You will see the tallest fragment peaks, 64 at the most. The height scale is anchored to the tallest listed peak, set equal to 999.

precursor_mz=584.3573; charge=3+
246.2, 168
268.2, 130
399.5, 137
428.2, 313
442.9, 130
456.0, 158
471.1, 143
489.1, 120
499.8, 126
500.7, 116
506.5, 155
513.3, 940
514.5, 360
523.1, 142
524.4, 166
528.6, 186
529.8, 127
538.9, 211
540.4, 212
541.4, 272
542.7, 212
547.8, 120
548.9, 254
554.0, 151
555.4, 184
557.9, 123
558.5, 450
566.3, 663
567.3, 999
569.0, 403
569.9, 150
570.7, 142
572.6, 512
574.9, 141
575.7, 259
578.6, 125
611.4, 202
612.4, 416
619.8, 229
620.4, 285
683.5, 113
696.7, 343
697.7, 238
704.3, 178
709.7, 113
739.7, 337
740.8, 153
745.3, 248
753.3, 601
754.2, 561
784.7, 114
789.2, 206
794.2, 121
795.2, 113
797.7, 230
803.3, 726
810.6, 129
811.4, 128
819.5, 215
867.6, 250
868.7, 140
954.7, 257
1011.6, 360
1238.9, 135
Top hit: IALRELGNSGKVPGIVK
Assignment confidence: 0.99
Mods: none
Elemental formula: C78H139N23O22
Theoretical neutral mass: 1750.0465 Da
Precursor mass error: +2.0 ppm
Intensity explained: 42%
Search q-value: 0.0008
Ions assigned: 246.2 = y2; 399.5 = y8^2; 442.9 = y9^2; 499.8 = y10^2; 506.5 = b10^2; 513.3 = y5; 528.6 = y11^2; 555.4 = a5; 566.3 = b5-NH3; 578.6 = precursor-H2O^3; 612.4 = y6; 619.8 = b12^2; 696.7 = b6 or b14^2; 753.3 = b15^2 or b7; 794.2 = b16-H2O^2; 797.7 = y8; 803.3 = b16^2; 819.5 = y16^2; 867.6 = b8; 868.7 = b8 13C; 954.7 = b9; 1011.6 = b10; 1238.9 = b12

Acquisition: enzyme=trypsin. The mass spectrometer used for acquisition was LTQ Orbitrap Elite. Fragment masses are of low resolution, good to about 0.5 m/z.